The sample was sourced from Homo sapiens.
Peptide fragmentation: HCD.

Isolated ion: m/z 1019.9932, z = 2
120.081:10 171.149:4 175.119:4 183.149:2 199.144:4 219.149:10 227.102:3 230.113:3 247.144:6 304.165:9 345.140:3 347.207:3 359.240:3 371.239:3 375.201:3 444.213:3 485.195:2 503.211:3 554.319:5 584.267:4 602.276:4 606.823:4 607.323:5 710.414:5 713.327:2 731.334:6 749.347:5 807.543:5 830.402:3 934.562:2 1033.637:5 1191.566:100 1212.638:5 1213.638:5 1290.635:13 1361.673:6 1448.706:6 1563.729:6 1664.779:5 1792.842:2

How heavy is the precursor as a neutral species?
2037.972 Da, the result of (m/z minus 1.00728) times 2.

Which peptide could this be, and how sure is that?
FVGATDSAVPC(+57.02)AMMLELAR
Chance of being right: 99%

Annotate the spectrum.
imm(F) (120.081), y1 (175.119), a2 (219.149), GAT internal (230.113), b2 (247.144), b3 (304.165), GATD internal (345.140), a4 (347.207), y3 (359.240), b4 (375.201), b8-H2O (731.334), b8 (749.347), b9-H2O (830.402), y10 (1191.566), y11 (1290.635), y12 (1361.673), y13 (1448.706), y14 (1563.729), y15 (1664.779), y17 (1792.842)

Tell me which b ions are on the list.
b2, b3, b4 and b8.

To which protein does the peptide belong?
Glutaminyl-peptide cyclotransferase (QPCT, Q16769), residues 154 to 172.